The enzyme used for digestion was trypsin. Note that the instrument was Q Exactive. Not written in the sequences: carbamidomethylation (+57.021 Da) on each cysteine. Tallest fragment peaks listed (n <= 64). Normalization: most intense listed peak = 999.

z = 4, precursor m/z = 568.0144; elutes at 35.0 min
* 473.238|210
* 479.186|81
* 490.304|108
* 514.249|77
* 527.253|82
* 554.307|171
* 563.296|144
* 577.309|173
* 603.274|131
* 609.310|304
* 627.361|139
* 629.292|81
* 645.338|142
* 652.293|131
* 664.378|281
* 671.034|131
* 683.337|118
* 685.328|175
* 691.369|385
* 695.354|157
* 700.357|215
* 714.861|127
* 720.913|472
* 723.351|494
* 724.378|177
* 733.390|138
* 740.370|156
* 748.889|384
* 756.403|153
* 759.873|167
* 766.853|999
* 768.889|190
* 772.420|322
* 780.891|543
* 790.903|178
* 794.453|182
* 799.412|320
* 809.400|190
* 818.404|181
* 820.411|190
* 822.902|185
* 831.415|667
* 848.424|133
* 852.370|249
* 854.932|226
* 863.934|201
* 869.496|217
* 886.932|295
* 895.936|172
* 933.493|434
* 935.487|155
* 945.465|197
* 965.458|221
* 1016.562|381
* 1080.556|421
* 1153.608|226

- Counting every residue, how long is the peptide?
  Length: 19 residues.

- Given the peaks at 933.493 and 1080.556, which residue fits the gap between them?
  A residue mass of 147.068, that of phenylalanine (F), matches the observed gap of 147.063.

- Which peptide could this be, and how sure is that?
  {"FESDETNGTAHFLEHM[Oxidation]IFK": "99%"}

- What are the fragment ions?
  831.42 y14++, 780.89 y13++, 933.49 y7, 1080.56 y8, 691.37 y5, 748.89 y13-CH4SO++, 1016.56 y8-CH4SO, 799.41 y14-CH4SO++, 609.31 y9++, 886.93 y15-H2O++, 869.50 y7-CH4SO, 863.93 y15-CH4SO++, 820.41 y6, 822.90 y14-NH3++, 895.94 y15++, 554.31 y4, 695.35 y11++, 714.86 y12-H2O++, 490.30 y4-CH4SO, 479.19 b4

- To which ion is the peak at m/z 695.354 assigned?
  m/z 695.354: y11++, the last 11 residues (TAHFLEHMIFK), charge 2+.